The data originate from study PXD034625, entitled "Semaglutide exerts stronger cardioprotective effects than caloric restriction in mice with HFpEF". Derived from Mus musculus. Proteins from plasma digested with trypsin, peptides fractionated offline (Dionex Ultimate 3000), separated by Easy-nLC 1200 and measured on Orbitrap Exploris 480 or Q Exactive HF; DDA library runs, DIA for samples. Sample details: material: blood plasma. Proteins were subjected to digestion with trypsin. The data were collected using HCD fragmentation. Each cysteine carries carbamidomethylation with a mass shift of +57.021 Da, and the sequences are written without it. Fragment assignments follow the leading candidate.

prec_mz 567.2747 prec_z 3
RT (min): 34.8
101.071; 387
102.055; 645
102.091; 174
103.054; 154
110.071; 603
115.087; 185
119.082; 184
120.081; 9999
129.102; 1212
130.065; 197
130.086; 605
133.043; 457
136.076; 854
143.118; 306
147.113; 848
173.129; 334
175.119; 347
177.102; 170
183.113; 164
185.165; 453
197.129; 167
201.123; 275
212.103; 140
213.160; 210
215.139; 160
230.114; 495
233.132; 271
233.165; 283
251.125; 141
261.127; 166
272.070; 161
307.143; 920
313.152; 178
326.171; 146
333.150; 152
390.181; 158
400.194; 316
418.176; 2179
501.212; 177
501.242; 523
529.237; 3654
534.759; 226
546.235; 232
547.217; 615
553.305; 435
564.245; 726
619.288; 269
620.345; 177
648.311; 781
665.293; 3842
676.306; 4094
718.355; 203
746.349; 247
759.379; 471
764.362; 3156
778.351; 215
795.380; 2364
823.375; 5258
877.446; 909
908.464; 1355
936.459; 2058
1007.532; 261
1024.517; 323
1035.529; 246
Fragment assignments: 147.113 -> y(1) +K | 307.143 -> y(2) +C | 564.245 -> y(4) +QT(fo) | 665.293 -> y(5) +T | 333.150 -> y(5)^2 | 764.362 -> y(6) +V | 877.446 -> y(7) +I | 1024.517 -> y(8) +F | 400.194 -> b(3) +REN | 529.237 -> b(4) +E | 676.306 -> b(5) +F | 823.375 -> b(6) +F | 936.459 -> b(7) +I | 1035.529 -> b(8) +V | 129.102 -> y(1)-H2O | 130.086 -> y(1)-NH3 | 418.176 -> y(3)-H2O | 546.235 -> y(4)-H2O | 547.217 -> y(4)-NH3 | 746.349 -> y(6)-H2O | 501.242 -> a(4) | 648.311 -> a(5) | 795.380 -> a(6) | 908.464 -> a(7) | 1007.532 -> a(8) | 173.129 -> internal-VT-CO | 183.113 -> internal-VT-H2O | 185.165 -> internal-IV-CO | 201.123 -> internal-VT | 212.103 -> internal-TQ-H2O | 213.160 -> internal-IV | 230.114 -> internal-TQ | 101.071 -> imm. Q | 102.055 -> imm. E | 120.081 -> imm. F | 133.043 -> imm. C(cam)
Assignment: RENEFFIVTQT(fo)CK
Est. probability: 85%
Also possible: something else (15%)
Mods: formylation on T11 | Calculated mass: 1698.8036 Da | Precursor error: -0.8 ppm | Intensity explained: 88% | Cleavages seen: 9 of 12 | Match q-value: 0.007 | Precursor neutral mass: 1698.802 Da | Residues the ladder does not order: R1-N3, Q10-T11